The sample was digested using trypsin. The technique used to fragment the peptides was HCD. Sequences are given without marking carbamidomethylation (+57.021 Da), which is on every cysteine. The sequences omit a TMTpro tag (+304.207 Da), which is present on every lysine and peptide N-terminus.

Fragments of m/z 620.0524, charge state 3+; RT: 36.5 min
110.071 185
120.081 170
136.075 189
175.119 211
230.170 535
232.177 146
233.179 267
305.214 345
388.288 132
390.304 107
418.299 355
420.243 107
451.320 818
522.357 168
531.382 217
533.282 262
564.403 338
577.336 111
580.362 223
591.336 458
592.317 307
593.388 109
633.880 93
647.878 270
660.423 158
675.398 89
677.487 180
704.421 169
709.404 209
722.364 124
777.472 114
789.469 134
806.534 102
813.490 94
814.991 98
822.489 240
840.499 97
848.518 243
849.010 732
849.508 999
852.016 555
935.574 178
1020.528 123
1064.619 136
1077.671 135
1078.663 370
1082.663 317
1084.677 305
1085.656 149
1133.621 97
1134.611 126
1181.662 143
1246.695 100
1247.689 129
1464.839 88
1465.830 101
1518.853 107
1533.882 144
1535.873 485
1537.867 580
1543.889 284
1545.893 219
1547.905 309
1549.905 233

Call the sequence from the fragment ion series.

The precursor has m/z 620.0524 and charge 3+, which gives a neutral mass of 1857.135 Da.

y series, reading in from the C-terminus, initial value water plus a proton (19.018):
y1 451.320: +432.302 = K(+304.21)
y2 564.403: +113.083 = L/I
y3 677.487: +113.084 = L/I
y4 806.534: +129.047 = E
y5 935.574: +129.040 = E
y6 1064.619: +129.045 = E
From the last y ion up to MH+: 793.52 = possibly G + K(+304.21), after taking off the terminal +304.21 (order not shown)

Together the steps give (793.52 Da)EEELLK, with each open stretch written as its mass. L = Leu or Ile.

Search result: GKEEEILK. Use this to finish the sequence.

793.52: (tmtpro)-GK(tmtpro), 793.531 by calculation
Total: 1857.139 Da calculated, 1857.135 Da from the precursor.

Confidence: 0.99
What each peak is:
  305.214 whole tag
  451.320 y1
  564.403 y2
  591.336 b5^2
  647.878 b6^2
  677.487 y3
  704.421 b7^2
  806.534 y4
  935.574 y5
  1064.619 y6
  1181.662 b5